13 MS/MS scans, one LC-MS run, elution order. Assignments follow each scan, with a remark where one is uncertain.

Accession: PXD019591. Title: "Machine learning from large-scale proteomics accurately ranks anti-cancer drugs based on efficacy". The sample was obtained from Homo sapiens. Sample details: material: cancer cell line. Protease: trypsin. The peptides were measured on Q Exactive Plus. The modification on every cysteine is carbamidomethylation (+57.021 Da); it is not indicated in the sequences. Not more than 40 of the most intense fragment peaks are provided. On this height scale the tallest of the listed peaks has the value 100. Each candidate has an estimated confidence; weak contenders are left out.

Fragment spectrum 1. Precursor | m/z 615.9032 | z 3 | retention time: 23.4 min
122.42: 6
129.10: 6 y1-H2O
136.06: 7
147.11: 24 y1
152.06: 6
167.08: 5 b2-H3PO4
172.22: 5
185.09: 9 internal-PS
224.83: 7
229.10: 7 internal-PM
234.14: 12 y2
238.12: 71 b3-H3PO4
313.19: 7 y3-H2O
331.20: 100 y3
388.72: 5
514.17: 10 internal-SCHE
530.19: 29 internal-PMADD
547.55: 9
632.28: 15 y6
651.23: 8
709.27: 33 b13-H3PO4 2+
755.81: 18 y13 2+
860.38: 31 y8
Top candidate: S[Phospho]PASCHEHPMADDPSK - 90%
Chemical formula: C71H109N22O30PS2 | Protein: Oxysterol-binding protein-related protein 10 (OSBPL10, Q9BXB5) | Taxon: Homo sapiens | Stretches of unproven order: S1-A3, S4-H8, P9-M10, A11-D13

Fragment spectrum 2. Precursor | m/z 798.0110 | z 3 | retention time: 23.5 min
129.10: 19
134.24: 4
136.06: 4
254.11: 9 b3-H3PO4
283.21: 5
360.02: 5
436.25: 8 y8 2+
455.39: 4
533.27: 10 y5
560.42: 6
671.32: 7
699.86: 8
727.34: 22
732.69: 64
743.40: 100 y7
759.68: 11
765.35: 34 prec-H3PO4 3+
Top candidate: S[Phospho]PSDAGRS[Phospho]SGDESKKPLPSSSR - 10% / S[Phospho]PSDAGRSS[Phospho]GDESKKPLPSSSR - 10% / S[Phospho]PSDAGRSSGDES[Phospho]KKPLPSSSR - 10% / S[Phospho]PS[Phospho]DAGRSSGDESKKPLPSSSR - 10% / anything else - 60%
The doubt is over which residue is modified.

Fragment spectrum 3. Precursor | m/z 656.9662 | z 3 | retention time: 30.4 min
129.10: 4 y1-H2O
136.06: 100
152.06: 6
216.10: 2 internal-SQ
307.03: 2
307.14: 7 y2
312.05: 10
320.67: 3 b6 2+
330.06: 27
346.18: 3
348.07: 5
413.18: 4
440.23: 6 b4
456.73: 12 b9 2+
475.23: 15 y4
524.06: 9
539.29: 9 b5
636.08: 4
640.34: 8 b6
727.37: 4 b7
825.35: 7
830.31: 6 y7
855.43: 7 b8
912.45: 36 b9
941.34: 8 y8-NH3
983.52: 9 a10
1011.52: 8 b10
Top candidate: RGPEVTSQGVQTSS[Phospho]PACK - 75% / RGPEVTSQGVQTS[Phospho]SPACK - 15% / RGPEVTSQGVQT[Phospho]SSPACK - 10%
The doubt is over which residue is modified.
Protein: Ataxin-2 (ATXN2, Q99700) | Taxon: Homo sapiens

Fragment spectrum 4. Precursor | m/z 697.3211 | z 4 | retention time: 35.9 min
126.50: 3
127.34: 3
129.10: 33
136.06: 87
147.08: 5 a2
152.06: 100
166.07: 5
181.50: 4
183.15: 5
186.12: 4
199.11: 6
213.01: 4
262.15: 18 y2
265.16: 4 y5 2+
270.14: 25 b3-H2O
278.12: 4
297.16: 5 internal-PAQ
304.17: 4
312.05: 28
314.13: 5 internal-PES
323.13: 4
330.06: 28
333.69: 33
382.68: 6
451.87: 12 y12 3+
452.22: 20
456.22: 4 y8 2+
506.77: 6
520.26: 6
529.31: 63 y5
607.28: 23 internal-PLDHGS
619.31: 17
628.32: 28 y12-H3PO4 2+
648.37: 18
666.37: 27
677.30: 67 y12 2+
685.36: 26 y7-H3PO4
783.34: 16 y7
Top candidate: SSLPLDHGSPAQENPESEKSS[Phospho]PAVSR - 50% / SSLPLDHGSPAQENPESEKS[Phospho]SPAVSR - 10% / anything else - 40%
The doubt is over which residue is modified.

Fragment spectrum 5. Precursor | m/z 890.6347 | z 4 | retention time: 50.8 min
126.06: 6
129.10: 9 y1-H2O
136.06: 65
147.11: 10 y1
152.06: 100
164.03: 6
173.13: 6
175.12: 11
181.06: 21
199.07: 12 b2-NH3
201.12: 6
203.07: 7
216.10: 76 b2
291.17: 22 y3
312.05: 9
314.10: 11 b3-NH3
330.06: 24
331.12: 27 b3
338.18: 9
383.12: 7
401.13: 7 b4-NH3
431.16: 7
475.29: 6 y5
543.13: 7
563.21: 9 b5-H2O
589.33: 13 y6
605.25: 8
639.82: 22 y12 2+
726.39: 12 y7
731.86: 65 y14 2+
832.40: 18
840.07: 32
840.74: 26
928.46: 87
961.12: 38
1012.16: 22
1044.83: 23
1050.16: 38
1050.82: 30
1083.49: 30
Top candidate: SQDSYPVS[Phospho]PRPFSS[Phospho]PSMSPSHGMNIHNLASGK - 20% / SQDSYPVS[Phospho]PRPFSSPSMS[Phospho]PSHGMNIHNLASGK - 20% / SQDSYPVSPRPFSS[Phospho]PSMS[Phospho]PSHGMNIHNLASGK - 15% / SQDSYPVS[Phospho]PRPFSSPS[Phospho]MSPSHGMNIHNLASGK - 5% / anything else - 40%
The doubt is over which residue is modified.

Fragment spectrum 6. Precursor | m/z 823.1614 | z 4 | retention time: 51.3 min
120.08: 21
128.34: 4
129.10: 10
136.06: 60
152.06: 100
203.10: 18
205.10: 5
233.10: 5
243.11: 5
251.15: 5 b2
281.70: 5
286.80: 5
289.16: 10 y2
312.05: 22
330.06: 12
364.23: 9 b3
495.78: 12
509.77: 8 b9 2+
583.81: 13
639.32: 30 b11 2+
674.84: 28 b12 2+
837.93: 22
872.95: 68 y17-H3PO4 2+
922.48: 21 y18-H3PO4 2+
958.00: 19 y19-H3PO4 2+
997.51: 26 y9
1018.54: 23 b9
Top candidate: IHIHLGSPYMQAVASPVRPAS[Phospho]PSAPLQDNR - 65% / IHIHLGSPYMQAVAS[Phospho]PVRPASPSAPLQDNR - 25%
The doubt is over which residue is modified.
Protein: Filamin A-interacting protein 1-like (FILIP1L, Q4L180) | Taxon: Homo sapiens

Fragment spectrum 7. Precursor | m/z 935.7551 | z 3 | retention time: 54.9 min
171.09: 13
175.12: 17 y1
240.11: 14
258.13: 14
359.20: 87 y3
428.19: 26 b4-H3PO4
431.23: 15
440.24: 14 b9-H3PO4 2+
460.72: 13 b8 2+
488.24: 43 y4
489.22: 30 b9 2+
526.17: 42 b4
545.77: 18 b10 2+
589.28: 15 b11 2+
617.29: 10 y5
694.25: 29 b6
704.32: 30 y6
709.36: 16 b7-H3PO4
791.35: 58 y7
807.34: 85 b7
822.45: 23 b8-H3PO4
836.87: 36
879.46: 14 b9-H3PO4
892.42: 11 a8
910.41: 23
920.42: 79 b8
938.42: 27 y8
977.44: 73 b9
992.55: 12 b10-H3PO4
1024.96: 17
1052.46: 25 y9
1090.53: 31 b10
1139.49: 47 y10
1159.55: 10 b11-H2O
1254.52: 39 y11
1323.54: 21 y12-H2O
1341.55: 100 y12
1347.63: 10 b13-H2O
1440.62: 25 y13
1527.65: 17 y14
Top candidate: RS[Phospho]SDPALIGLSTSVSDSNFSSEEPSR - 55% / RSS[Phospho]DPALIGLSTSVSDSNFSSEEPSR - 45%
The doubt is over which residue is modified.
Protein: Partitioning defective 3 homolog (PARD3, Q8TEW0) | Taxon: Homo sapiens

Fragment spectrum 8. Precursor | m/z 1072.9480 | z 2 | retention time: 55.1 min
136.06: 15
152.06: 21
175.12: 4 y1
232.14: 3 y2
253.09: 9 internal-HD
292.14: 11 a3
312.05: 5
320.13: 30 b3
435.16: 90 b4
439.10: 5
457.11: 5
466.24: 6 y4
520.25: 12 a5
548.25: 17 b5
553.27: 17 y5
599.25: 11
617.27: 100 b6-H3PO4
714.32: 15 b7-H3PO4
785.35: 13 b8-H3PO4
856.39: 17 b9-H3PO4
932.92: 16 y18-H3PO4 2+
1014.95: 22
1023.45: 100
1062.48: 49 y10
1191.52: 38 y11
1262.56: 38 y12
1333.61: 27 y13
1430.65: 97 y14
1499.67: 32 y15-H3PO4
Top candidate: [Gln->pyro-Glu]-QAHDLS[Phospho]PAAESSSTFSFSGR - 99%
Chemical formula: C88H130N25O36P | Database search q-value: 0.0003 | Protein: Supervillin (SVIL, O95425) | Taxon: Homo sapiens | Stretches of unproven order: Q1-H3, S11-F15, F17-S18

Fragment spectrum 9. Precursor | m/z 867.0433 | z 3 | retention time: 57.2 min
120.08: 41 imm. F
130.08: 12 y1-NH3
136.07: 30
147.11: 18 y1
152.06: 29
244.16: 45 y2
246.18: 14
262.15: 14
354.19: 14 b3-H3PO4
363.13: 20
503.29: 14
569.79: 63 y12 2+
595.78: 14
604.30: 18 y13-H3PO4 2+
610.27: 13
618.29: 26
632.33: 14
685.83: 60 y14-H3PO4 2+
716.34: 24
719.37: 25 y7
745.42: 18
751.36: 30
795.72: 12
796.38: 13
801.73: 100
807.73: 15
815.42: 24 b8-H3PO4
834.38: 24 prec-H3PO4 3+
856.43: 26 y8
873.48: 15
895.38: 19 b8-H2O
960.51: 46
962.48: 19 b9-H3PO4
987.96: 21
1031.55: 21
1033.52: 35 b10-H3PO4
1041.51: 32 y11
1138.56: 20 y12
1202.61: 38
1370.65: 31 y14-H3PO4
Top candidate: RQS[Phospho]FGGSLFAYS[Phospho]PGGAHGMLSSPK - 70% / RQSFGGS[Phospho]LFAYS[Phospho]PGGAHGMLSSPK - 15%
The doubt is over which residue is modified.
Protein: AT-rich interactive domain-containing protein 3A (ARID3A, Q99856) | Taxon: Homo sapiens

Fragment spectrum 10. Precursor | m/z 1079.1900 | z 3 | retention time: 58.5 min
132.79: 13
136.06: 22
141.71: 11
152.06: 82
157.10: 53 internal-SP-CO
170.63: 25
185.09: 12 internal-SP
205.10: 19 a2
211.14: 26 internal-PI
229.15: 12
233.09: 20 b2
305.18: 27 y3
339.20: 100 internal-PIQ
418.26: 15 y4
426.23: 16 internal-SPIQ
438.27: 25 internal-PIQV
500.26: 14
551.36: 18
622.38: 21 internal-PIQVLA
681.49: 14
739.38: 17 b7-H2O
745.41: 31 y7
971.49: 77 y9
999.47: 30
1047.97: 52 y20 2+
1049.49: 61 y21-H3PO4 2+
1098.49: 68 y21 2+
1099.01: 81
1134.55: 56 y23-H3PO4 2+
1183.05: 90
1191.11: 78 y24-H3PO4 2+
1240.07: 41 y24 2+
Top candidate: TMSPIQVLAVTGSASSPEQGRS[Phospho]PEPTEISAK - 45% / TMSPIQVLAVTGSASS[Phospho]PEQGRSPEPTEISAK - 30% / TMSPIQVLAVTGSAS[Phospho]SPEQGRSPEPTEISAK - 10% / anything else - 15%
The doubt is over which residue is modified.
Protein: Filamin A-interacting protein 1-like (FILIP1L, Q4L180) | Taxon: Homo sapiens

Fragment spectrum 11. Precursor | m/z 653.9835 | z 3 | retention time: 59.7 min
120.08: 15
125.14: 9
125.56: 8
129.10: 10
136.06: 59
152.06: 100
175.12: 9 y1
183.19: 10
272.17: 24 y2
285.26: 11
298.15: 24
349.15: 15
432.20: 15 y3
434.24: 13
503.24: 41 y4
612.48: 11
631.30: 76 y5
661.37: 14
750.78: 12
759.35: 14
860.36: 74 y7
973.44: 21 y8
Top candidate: QASPLIS[Phospho]PLLNDQACPR - 55% / QAS[Phospho]PLISPLLNDQACPR - 35%
The doubt is over which residue is modified.
Protein: FERM, ARHGEF and pleckstrin domain-containing protein 1 (FARP1, Q9Y4F1) | Taxon: Homo sapiens

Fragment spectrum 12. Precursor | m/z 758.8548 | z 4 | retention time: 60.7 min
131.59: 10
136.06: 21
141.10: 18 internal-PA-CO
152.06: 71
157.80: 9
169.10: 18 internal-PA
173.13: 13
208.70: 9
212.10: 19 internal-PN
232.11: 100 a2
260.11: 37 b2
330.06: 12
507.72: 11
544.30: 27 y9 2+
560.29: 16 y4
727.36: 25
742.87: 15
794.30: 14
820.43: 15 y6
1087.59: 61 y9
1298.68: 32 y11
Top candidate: CVPAPGAGASGGTS[Phospho]PSATQPNPAVFIFEHK - 35% / CVPAPGAGASGGTSPS[Phospho]ATQPNPAVFIFEHK - 10% / CVPAPGAGAS[Phospho]GGTSPSATQPNPAVFIFEHK - 5% / CVPAPGAGASGGTSPSAT[Phospho]QPNPAVFIFEHK - 5% / anything else - 45%
The doubt is over which residue is modified.

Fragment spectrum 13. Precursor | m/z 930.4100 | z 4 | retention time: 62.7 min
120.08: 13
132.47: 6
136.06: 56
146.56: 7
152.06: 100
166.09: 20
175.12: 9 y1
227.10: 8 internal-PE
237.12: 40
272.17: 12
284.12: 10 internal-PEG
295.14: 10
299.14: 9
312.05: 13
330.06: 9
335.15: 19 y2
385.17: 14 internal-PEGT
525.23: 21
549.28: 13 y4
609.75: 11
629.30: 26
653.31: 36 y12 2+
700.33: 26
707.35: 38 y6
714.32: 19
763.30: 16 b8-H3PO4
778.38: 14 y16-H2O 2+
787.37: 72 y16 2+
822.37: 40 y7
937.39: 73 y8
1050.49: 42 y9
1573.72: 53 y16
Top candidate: LAS[Phospho]PS[Phospho]GSTSSGLEVVAPEGTSAPGGGPGTLDDSATICR - 20% / LAS[Phospho]PSGS[Phospho]TSSGLEVVAPEGTSAPGGGPGTLDDSATICR - 20% / LAS[Phospho]PSGST[Phospho]SSGLEVVAPEGTSAPGGGPGTLDDSATICR - 10% / LASPS[Phospho]GS[Phospho]TSSGLEVVAPEGTSAPGGGPGTLDDSATICR - 5% / anything else - 45%
The doubt is over which residue is modified.